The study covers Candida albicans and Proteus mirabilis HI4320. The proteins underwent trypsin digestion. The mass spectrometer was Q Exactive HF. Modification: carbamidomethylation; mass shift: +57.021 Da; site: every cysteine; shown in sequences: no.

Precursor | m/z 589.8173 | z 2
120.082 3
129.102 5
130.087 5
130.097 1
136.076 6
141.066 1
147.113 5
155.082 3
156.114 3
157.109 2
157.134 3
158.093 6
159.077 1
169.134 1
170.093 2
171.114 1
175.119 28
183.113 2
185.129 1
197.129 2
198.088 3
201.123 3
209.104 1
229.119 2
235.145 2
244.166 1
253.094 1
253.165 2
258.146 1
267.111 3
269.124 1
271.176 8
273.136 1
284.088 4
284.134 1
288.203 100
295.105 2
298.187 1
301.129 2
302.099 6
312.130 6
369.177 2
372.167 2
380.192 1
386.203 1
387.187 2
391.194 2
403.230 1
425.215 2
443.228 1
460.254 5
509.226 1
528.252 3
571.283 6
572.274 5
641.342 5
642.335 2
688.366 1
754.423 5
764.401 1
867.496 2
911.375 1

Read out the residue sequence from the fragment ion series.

The 2+ precursor ion, m/z 589.8173, has neutral mass 1177.620 Da.

Series: y; read from: C-terminus; start: water plus a proton (19.018):
y1 175.119: +156.101 = R
y3 391.194: +216.075 = maybe D + T, or E + S; order not shown
y4 528.252: +137.058 = H
y5 641.342: +113.090 = L/I
y6 754.423: +113.081 = L/I
y7 867.496: +113.073 = L/I
MH+ - last y ion: 311.13 = a stretch that the mass alone does not identify

From the N-terminus, the b series, with one proton (1.007) as its origin:
b1 141.066: +140.059 = N with the terminal +26.02
b2 198.088: +57.022 = G
b3 312.130: +114.042 = N
b4 425.215: +113.085 = L/I

The steps fix [Delta:H(2)C(2)]-NGNLLLH[gap 216.075]R, where a mass stands for residues that they leave open. I and L are not distinguished.

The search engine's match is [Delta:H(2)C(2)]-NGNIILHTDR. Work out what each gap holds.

TD weighs 216.075, for the gap of 216.075.
Total: 1177.620 Da calculated, 1177.620 Da from the precursor.

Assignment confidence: strong, 85%
Marked peaks:
175.119 y1
391.194 y3
528.252 y4
641.342 y5
754.423 y6
867.496 y7
141.066 b1
198.088 b2
312.130 b3
425.215 b4
157.109 y1-H2O
158.093 y1-NH3
295.105 b3-NH3
170.093 a2
284.134 a3